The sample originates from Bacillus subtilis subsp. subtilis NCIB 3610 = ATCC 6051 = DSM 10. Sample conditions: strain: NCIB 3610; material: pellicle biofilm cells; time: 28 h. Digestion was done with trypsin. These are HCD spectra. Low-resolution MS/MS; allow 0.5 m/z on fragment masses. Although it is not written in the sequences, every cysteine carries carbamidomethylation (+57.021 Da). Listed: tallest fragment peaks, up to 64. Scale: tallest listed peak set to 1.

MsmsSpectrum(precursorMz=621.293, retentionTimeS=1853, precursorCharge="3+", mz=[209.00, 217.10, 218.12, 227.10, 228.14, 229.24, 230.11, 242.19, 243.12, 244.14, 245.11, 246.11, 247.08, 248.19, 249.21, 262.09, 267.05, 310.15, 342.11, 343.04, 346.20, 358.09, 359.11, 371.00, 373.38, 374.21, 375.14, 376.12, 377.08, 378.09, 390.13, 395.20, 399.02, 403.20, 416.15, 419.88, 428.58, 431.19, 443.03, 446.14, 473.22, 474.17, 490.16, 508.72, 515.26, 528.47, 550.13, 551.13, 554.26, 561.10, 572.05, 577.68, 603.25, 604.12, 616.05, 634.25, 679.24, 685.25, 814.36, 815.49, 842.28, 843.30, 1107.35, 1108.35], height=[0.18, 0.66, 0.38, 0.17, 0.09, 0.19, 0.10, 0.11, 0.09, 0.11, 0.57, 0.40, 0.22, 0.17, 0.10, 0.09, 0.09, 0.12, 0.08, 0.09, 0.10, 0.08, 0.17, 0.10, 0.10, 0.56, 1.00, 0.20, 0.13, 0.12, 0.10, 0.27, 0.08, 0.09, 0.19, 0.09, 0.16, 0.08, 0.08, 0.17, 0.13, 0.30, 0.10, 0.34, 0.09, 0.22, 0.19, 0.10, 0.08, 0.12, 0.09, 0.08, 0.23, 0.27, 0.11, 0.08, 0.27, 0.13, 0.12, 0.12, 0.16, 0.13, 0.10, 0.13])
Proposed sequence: FNQEHVAGHYEFLDR
Probability: 99%
Modified residues: none
Bonds covered: 9 of 14
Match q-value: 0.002
Measured neutral mass: 1860.857 Da
Order not shown by the fragments: F1-N2, E4-H5, A7-G8, L13-R15
Matched peaks: 262.09: b(2), 390.13: b(3), 403.20: y(3), 490.16: y(7)(2+), 550.13: y(4), 551.13: y(4)+i, 554.26: y(9)(2+), 604.12: y(10)(2+), 679.24: y(5), 842.28: y(6), 1107.35: y(9)